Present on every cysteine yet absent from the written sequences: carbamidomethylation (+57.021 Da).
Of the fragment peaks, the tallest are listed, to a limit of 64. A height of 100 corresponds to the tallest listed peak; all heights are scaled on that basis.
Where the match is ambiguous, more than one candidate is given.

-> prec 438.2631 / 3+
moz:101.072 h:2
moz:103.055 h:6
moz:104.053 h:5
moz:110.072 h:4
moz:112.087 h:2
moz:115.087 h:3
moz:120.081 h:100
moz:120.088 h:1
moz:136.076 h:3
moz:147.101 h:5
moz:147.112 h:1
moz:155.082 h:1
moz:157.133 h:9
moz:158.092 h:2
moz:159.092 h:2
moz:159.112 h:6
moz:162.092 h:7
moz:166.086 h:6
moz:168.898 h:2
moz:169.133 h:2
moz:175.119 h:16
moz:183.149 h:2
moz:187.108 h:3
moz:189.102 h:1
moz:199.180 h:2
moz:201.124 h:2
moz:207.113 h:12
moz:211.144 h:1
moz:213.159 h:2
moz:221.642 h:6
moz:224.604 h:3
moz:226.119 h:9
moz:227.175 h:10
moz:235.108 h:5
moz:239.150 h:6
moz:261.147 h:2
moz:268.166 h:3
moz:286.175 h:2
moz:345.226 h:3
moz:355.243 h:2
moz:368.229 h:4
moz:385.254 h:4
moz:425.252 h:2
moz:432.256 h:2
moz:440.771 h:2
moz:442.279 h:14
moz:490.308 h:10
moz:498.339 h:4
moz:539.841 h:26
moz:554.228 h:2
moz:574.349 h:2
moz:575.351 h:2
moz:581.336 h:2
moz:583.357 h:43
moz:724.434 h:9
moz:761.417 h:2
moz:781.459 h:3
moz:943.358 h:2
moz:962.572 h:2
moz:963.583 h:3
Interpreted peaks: 112.087 imm(R-NH3), 120.081 imm(F), 158.092 y1-NH3+, 159.112 int. SV-CO, 175.119 y1+, 183.149 int. LP-CO, 187.108 int. SV, 207.113 a2+, 211.144 int. LP, 235.108 b2+, 286.175 b5-H2O++, 355.243 int. VVR, 368.229 y3-NH3+, 385.254 y3+, 432.256 precursor-H2O+++, 440.771 y7++, 442.279 int. SVVR, 490.308 y8++, 498.339 y4+, 539.841 y9++, 574.349 y10-H2O++, 583.357 y10++, 724.434 y6+, 962.572 y8-NH3+, 963.583 y8-NH3+ isotope
Likeliest peptide: FSVVRPELPLR (99%)
Modified residues: none
Molecular formula: C61H101N17O15
Precursor error: +0.9 ppm
Explained intensity: 69%
Bonds covered: 8 of 10
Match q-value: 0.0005
From protein: PF6 protein (CHLRE_10g434400v5, Q9ATK5)
Location: 2132-2142
Taxon: Chlamydomonas reinhardtii
Order not fixed by the main ion series: P6-E7, P9-L10

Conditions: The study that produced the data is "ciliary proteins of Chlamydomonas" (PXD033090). Taxon: Chlamydomonas reinhardtii. Sample details: strain: 21gr (CC-1690, mt+); genotype: wild type; material: cilia. Enzymatic digestion was performed using trypsin. Measured on Q Exactive HF (HCD).